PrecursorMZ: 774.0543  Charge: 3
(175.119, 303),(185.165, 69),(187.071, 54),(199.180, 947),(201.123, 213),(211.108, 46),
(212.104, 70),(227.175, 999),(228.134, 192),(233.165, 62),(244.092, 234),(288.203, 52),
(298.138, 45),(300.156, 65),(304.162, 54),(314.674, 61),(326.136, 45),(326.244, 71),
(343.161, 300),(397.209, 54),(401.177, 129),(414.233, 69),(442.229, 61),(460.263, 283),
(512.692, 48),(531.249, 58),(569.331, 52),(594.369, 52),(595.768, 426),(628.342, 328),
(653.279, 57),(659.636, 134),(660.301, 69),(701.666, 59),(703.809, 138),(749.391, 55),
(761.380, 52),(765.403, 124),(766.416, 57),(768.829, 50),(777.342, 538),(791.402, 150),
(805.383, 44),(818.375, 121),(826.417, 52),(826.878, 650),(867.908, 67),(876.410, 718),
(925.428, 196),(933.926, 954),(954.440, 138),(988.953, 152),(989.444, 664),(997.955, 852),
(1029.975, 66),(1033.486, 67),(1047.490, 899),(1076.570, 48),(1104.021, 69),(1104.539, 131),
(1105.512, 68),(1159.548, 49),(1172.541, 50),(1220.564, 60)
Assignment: LLVQDVVFTDEMAHFDRER
Reliability: 0.99
Other possibilities: n/a
Mods: none
Chemical formula: C102H158N28O32S
Matched intensity: 76%
Neutral mass: 2319.141 Da
Residues the ladder does not order: M12-D16
Assigned peaks:
(175.119, 303) (y1),(185.165, 69) (none),(187.071, 54) (none),(199.180, 947) (a2),(201.123, 213) (none),(211.108, 46) (none),
(212.104, 70) (none),(227.175, 999) (b2),(228.134, 192) (int. VQ),(233.165, 62) (none),(244.092, 234) (int. QD),(288.203, 52) (none),
(298.138, 45) (none),(300.156, 65) (none),(304.162, 54) (y2),(314.674, 61) (none),(326.136, 45) (none),(326.244, 71) (b3),
(343.161, 300) (int. VQD),(397.209, 54) (none),(401.177, 129) (int. DRE),(414.233, 69) (none),(442.229, 61) (int. VQDV),(460.263, 283) (y3),
(512.692, 48) (none),(531.249, 58) (y8(2+)),(569.331, 52) (b5),(594.369, 52) (none),(595.768, 426) (y9(2+)),(628.342, 328) (none),
(653.279, 57) (y10(2+)),(659.636, 134) (none),(660.301, 69) (none),(701.666, 59) (none),(703.809, 138) (y11(2+)),(749.391, 55) (none),
(761.380, 52) (none),(765.403, 124) (none),(766.416, 57) (none),(768.829, 50) (y12-17(2+)),(777.342, 538) (y12(2+)),(791.402, 150) (none),
(805.383, 44) (none),(818.375, 121) (none),(826.417, 52) (none),(826.878, 650) (y13(2+)),(867.908, 67) (none),(876.410, 718) (y14(2+)),
(925.428, 196) (none),(933.926, 954) (y15(2+)),(954.440, 138) (none),(988.953, 152) (y16-18(2+)),(989.444, 664) (y16-17(2+)),(997.955, 852) (y16(2+)),
(1029.975, 66) (none),(1033.486, 67) (none),(1047.490, 899) (y17(2+)),(1076.570, 48) (none),(1104.021, 69) (y18(2+)),(1104.539, 131) (none),
(1105.512, 68) (none),(1159.548, 49) (none),(1172.541, 50) (none),(1220.564, 60) (none)

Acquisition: Sample source (organism): Homo sapiens. The sample: material: peripheral blood mononuclear cell nuclear extract; treatment: none (nuclear proteome); extract: nuclear extract, FASP digest; method: label-free, UPS2 spike-in. The fragments were produced by HCD.